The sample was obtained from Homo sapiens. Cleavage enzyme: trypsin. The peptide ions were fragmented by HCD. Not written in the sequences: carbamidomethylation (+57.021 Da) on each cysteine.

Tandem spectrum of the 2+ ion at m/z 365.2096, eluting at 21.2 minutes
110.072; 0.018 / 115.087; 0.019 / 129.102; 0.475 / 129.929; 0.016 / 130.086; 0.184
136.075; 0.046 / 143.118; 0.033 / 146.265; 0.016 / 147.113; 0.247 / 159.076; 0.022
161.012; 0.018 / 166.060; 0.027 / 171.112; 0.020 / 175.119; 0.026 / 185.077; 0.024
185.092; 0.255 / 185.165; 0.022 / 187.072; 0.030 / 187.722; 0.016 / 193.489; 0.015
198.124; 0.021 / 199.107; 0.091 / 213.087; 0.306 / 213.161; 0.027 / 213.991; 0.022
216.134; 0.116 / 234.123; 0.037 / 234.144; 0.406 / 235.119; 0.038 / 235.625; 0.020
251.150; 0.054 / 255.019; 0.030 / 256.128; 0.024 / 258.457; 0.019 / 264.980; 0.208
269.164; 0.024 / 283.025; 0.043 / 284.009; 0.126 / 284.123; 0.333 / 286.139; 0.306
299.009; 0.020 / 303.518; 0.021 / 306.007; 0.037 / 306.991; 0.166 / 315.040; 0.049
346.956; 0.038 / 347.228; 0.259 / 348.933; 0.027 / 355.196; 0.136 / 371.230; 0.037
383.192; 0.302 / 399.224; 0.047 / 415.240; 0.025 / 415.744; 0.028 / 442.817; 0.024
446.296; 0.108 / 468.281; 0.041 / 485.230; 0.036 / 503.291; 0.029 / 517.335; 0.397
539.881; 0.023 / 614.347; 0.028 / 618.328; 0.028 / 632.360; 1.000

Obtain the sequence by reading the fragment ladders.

The neutral mass is 728.405 Da for the 2+ precursor at m/z 365.2096.

y series, C-terminal end first, starting from the mass of water plus a proton (19.018):
y1 147.113: +128.095 = K
y2 234.144: +87.031 = S
y3 347.228: +113.084 = L/I
y4 446.296: +99.068 = V
y5 517.335: +71.039 = A
y6 632.360: +115.025 = D
Intact peptide (MH+) less the final y ion: 97.05 = P

The b series goes from the N-terminus, and its starting value is a proton (1.007):
b2 213.087: +212.080 = a gap that may be D + P (this step gives no order)
b3 284.123: +71.036 = A
b4 383.192: +99.069 = V
From the last b ion to the whole peptide (MH+, less water): 328.21 = residues not identified by this step

The assignment is PDAVISK, and calculation gives its mass as 728.407 Da. These steps cannot tell L from I.

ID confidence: 99%
Labelled peaks: 129.102 -> y1-H2O | 130.086 -> y1-NH3 | 143.118 -> int(AV-CO) | 147.113 -> y1 | 159.076 -> int(DA-CO) | 171.112 -> int(AV) | 185.092 -> a2 | 185.165 -> int(VI-CO) | 187.072 -> int(DA) | 213.087 -> b2 | 213.161 -> int(VI) | 216.134 -> y2-H2O | 234.144 -> y2 | 256.128 -> a3 | 284.123 -> b3 | 286.139 -> int(DAV) | 347.228 -> y3 | 355.196 -> a4 | 371.230 -> int(AVIS) | 383.192 -> b4 | 399.224 -> int(DAVI) | 446.296 -> y4 | 517.335 -> y5 | 614.347 -> y6-H2O | 632.360 -> y6